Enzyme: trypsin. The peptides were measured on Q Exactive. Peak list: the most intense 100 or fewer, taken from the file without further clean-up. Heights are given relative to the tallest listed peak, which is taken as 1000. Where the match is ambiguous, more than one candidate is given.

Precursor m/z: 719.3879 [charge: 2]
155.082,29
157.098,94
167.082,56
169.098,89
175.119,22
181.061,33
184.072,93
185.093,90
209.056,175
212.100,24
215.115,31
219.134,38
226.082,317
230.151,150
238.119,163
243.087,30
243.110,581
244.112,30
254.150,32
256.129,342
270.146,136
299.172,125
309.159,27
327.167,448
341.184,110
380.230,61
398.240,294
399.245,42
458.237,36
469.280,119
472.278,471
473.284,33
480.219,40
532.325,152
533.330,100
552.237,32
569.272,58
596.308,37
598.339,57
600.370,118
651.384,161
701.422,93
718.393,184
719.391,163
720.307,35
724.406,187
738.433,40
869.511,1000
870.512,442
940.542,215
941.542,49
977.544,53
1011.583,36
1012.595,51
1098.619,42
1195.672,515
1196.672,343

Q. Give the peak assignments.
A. int PG = 155.082, int GV = 157.098, int PS-H2O = 167.082, int AP = 169.098, int PS = 185.093, a2 = 215.115, y2 = 219.134, b2-NH3 = 226.082, int TK = 230.151, int PSA-H2O = 238.119, b2 = 243.110, b2 13C = 244.112, int PGV = 254.150, int PSA = 256.129, int PAT = 270.146, int PSAA = 327.167, int APAT = 341.184, int PATK = 398.240, int PATK 13C = 399.245, y5 = 472.278, y5 13C = 473.284, b5-H2O = 480.219, b6-NH3 = 552.237, b6 = 569.272, y13++ = 598.339, y6 = 600.370, y7 = 701.422, p++ = 719.391, y9 = 869.511, y9 13C = 870.512, y10 = 940.542, y10 13C = 941.542, y11 = 1011.583, y12 = 1098.619, y13 = 1195.672, y13 13C = 1196.672

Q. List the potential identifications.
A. NQPSAAPATKPGVSL, probability 99%

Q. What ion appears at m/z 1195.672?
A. The signal at m/z 1195.672 corresponds to y13, namely the last 13 residues (PSAAPATKPGVSL), charge 1+.

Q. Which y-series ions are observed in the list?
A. y2, y5, y6, y7, y9, y10, y11, y12 and y13.

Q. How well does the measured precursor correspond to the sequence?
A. The mass error is -0.8 ppm, as the calculated m/z is 719.3884.

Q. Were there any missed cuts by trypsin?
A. None.